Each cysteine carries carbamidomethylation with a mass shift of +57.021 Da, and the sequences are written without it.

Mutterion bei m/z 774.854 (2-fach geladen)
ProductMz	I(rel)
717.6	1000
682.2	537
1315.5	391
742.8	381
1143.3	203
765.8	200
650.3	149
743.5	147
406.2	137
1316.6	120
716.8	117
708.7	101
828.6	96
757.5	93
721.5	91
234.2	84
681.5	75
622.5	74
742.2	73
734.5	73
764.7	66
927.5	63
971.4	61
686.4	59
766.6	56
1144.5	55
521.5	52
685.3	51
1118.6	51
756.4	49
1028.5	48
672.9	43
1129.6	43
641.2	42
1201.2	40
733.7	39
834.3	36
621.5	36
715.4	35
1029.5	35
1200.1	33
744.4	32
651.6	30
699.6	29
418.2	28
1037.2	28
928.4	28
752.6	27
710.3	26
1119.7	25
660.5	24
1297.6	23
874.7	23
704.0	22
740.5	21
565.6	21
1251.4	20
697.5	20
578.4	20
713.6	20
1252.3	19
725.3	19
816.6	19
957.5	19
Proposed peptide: DAPM[Oxidation]FHIVTN[Deamidated]GN[Deamidated]SK
Estimated probability: 0.98
Lower-ranked matches: none found
Modified residues: oxidation on M4, deamidation on N10 and deamidation on N12 | Monoisotopic mass: 1547.6926 Da | Explained intensity: 62% | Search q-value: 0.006 | Neutral mass: 1547.693 Da | Stretches of unproven order: P3-M4, G11-N12, S13-K14
Ion assignments: y13^2 = 717.6, y12^2 = 682.2, b12 = 1315.5, b10 = 1143.3, precursor-18^2 = 765.8, y4 = 406.2, b12 M+1 = 1316.6, y13-18^2 = 708.7, b7 = 828.6, y7 = 721.5, y2 = 234.2, y6 = 622.5, b8 = 927.5, y9 = 971.4, b10 M+1 = 1144.5, y10 = 1118.6, b9 = 1028.5, b6 = 715.4, b9 M+1 = 1029.5, b8 M+1 = 928.4, y10 M+1 = 1119.7, b12-18 = 1297.6, b5 = 578.4, y8-18 = 816.6

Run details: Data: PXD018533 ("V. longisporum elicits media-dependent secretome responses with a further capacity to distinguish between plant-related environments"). The sample analysed here came from Verticillium longisporum. Experimental condition: strain: Vl43; material: culture supernatant (exoproteome); medium: simulated xylem medium; time: 4 days in test medium after 4 days pre-culture. Digestion enzyme: trypsin. Recorded with CID fragmentation (instrument: LTQ Orbitrap Velos). Fragments were measured at unit resolution, so match them within 0.5 m/z.